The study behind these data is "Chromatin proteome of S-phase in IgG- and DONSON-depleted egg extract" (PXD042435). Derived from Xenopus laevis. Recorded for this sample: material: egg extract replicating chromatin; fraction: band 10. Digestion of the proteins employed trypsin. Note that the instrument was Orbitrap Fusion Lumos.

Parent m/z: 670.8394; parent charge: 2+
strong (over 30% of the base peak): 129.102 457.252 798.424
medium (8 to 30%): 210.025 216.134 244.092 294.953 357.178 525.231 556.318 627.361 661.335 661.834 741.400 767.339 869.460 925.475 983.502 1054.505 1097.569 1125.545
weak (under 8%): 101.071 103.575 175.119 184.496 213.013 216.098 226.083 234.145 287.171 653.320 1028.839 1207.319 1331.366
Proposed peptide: QDINAGNAVPANR selected as M+1 (99%)
Calculated mass: 1338.6640 Da; Bond coverage: 9 of 12; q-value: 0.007; Source protein: EF-hand domain family member D1 L homeolog (efhd1.L, Q6GP23); Protein positions: 54-66; Protein's organism: Xenopus laevis; Order not fixed by the main ion series: Q1-D2, P10-N12
Peak identities: 175.119: y1, 457.252: y4, 556.318: y5, 627.361: y6, 741.400: y7, 798.424: y8, 869.460: y9, 983.502: y10, 244.092: b2, 357.178: b3, 226.083: b2-H2O, 525.231: b5-NH3, 767.339: b8-NH3, 101.071: a1, 216.098: a2, 661.335: parent-H2O^2, 661.834: parent-H2O^2 isotope